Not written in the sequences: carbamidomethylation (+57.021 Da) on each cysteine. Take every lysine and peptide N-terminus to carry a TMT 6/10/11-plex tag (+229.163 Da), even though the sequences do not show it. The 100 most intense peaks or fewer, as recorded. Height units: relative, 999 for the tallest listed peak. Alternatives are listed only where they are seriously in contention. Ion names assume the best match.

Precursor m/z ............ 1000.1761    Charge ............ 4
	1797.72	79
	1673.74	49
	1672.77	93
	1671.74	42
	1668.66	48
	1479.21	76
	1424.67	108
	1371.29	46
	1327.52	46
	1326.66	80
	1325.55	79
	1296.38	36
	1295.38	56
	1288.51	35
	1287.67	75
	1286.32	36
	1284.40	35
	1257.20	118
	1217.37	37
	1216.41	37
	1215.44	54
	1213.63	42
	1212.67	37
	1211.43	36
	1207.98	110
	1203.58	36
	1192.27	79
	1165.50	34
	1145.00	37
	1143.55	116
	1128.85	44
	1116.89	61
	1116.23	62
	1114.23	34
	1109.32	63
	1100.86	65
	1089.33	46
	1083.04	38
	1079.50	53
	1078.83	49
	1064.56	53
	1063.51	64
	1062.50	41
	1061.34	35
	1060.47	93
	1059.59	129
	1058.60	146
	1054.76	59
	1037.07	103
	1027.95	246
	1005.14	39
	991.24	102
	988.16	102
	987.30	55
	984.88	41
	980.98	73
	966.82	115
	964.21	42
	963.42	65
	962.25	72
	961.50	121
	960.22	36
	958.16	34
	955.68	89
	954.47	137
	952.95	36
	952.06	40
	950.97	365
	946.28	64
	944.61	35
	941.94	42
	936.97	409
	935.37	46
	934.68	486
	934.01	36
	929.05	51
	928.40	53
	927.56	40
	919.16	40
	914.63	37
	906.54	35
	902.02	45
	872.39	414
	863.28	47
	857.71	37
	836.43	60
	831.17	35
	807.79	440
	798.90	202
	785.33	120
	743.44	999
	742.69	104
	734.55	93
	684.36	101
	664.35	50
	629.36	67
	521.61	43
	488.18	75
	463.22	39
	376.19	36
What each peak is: 376.19 y1 +K, 463.22 y2 +S, 954.47 y7, 743.44 y12^2, 807.79 y13^2 +E, 872.39 y14^2 +E, 936.97 y15^2 +E, 1037.07 y17^2 +EA, 734.55 y18^3 +Q, 1165.50 y19^2 +E, 1287.67 y21^2 +DE, 488.18 b2 +EE, 684.36 b4 +PV, 1109.32 b7 +S(+79.97)EE, 1295.38 b9 +GE, 1424.67 b10 +E, 1668.66 b12 +DE, 1797.72 b13 +E, 1063.51 b16^2 +QEA, 1257.20 b19^2 +EEE, 1479.21 b23^2, 1326.66 b10-H3PO4, 1143.55 b18-H3PO4^2, 1027.95 b15^2 or y17-H2O^2, 1207.98 b19-H3PO4^2 or y30-H2O^3, 1296.38 b9+i, 1327.52 b10-H3PO4+i
Putative IDs:
1. EEPVS(+79.97)EEGEEDEEQEAEEEPMDTSPSGLHSK (high, 99%)
Molecular formula: C155[13C]8H252N37[15N]2O73PS; Calculated mass: 3996.6873 Da; Precursor error: -3.0 ppm; Matched intensity: 46%; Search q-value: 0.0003; Protein match: DNA-directed RNA polymerase III subunit RPC5 (POLR3E, Q9NVU0); Measured neutral mass: 3996.675 Da; Stretches of unproven order: E1-E2, P3-V4, S5-E7, G8-E9, D11-E12, E15-A16, P20-T23, P25-H29

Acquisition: The sample originates from Homo sapiens. The sample: strain: HEK293T; material: cells; extract: phosphopeptide enrichment (Fe-NTA); fraction: 4. Cleavage enzyme: trypsin. The measurements used Orbitrap Fusion Lumos as the mass spectrometer and CID for fragmentation. Fragment tolerance: 0.5 m/z.